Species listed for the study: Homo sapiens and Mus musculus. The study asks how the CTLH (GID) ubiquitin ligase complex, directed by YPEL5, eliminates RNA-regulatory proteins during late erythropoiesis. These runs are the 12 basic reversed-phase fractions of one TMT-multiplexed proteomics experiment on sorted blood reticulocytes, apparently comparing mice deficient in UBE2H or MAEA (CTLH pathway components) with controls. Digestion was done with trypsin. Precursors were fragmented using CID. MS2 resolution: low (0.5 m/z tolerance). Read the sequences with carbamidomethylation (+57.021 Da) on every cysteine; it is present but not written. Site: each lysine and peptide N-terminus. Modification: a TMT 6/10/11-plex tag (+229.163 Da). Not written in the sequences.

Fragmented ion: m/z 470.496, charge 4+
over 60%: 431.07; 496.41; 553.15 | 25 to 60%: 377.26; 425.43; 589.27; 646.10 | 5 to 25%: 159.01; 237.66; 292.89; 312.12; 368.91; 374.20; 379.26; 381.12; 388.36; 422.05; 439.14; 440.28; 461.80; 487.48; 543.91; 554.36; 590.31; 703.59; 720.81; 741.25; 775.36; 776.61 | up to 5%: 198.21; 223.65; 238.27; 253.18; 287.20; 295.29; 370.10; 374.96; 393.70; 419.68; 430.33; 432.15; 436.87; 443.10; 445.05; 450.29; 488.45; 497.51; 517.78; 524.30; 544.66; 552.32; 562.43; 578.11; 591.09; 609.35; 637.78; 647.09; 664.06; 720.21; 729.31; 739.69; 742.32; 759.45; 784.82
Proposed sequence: FPDWLDHWLQHR
Estimated confidence: very high
Elemental formula: C87[13C]4H124N23[15N]O20
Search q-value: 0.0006
Measured neutral mass: 1877.955 Da
Residues whose order the peaks leave open: H7-Q10, H11-R12
Interpreted peaks:
159.01,imm W
312.12,y2
368.91,y8+++
377.26,b1
431.07,y9+++
439.14,y6++
496.41,y7++
553.15,y4 or y8++
589.27,b3
590.31,b3 iso1
646.10,y9++
703.59,y10++
775.36,b4